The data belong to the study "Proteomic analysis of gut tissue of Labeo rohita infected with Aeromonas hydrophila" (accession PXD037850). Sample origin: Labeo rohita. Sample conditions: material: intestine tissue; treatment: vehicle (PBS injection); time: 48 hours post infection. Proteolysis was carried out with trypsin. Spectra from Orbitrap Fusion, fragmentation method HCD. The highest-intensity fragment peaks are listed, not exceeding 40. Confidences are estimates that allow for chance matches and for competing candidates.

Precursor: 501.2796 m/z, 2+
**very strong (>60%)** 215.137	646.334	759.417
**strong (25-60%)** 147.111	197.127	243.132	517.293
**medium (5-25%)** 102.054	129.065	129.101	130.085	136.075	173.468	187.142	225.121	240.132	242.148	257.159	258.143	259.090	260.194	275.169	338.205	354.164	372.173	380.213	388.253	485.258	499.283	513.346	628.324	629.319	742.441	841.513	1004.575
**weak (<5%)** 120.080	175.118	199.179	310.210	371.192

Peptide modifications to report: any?
No.

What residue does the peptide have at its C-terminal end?
Residue: lysine (K).

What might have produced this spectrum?
EIIEELQK (0.99)

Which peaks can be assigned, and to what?
215.137 -> a2 | 646.334 -> y5 | 759.417 -> y6 | 517.293 -> y4 | 243.132 -> b2 | 147.111 -> y1 | 388.253 -> y3 | 258.143 -> y2-NH3 | 275.169 -> y2 | 628.324 -> y5-H2O | 372.173 -> internal-IEE | 129.101 -> y1-H2O | 257.159 -> y2-H2O | 225.121 -> b2-H2O | 242.148 -> internal-LQ | 499.283 -> y4-H2O | 259.090 -> internal-EE | 130.085 -> y1-NH3 | 338.205 -> b3-H2O | 380.213 -> y6^2 | 102.054 -> a1 | 354.164 -> internal-IEE-H2O | 485.258 -> b4 | 371.192 -> internal-ELQ

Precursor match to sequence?
The error is +0.6 ppm relative to the theoretical m/z of 501.2793.

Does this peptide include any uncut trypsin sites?
None.

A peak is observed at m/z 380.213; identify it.
m/z: 380.213 | Ion: y6^2 | Description: the last 6 residues (IEELQK), charge 2+

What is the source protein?
14 kDa apolipo (ROHU_030833, A0A498LXY1), residues 212 to 219; the same sequence is also encoded elsewhere (other genes: 1).